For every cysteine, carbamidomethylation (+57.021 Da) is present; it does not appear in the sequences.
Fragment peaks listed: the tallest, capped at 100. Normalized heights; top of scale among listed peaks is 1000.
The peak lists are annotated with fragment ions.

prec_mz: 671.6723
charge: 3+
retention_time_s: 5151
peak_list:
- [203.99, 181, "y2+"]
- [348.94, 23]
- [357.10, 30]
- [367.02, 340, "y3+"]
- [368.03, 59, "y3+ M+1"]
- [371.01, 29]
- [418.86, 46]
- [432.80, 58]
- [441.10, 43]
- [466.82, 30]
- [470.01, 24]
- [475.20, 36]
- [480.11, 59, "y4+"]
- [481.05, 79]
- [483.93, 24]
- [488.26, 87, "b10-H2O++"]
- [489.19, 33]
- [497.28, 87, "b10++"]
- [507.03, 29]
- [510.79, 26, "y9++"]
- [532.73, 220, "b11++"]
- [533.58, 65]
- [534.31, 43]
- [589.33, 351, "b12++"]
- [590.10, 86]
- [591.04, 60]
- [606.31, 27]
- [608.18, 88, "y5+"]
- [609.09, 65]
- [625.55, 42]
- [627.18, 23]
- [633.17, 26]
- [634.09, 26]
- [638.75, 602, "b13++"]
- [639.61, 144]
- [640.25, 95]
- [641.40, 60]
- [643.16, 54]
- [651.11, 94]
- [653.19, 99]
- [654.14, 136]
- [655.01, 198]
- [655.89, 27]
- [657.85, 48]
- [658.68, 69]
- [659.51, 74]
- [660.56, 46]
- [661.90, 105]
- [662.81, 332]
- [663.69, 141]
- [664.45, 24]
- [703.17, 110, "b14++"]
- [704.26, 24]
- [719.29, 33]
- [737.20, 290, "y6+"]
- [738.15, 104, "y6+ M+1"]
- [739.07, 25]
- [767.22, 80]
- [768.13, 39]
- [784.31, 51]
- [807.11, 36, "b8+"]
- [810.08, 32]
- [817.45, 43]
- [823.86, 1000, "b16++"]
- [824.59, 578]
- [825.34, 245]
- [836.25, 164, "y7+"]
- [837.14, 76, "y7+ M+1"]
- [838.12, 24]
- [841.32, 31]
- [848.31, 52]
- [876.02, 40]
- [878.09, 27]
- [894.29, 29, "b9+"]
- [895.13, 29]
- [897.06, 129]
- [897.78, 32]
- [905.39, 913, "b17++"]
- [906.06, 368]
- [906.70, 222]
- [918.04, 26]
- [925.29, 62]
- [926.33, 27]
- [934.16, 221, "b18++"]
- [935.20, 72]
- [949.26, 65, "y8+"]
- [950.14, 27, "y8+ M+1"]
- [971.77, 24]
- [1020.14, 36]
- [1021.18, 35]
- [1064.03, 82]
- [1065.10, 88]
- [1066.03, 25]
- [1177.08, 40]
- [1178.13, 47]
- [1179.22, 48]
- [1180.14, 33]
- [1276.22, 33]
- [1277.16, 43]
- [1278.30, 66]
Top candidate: GPGTAMEYSVALVEQLYGK
Chance of being right: 90%
Modified residues: none; Chemical formula: C90H141N21O29S; Calculated mass: 2011.9925 Da; Error: +1.3 ppm; Intensity explained: 48%; Observed mass: 2011.995 Da; Order not shown by the fragments: G1-Y8

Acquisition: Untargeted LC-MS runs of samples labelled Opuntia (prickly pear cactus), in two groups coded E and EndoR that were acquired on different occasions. Digestion of the proteins employed trypsin. Fragmentation used: CID. Fragment masses are of low resolution, good to about 0.5 m/z.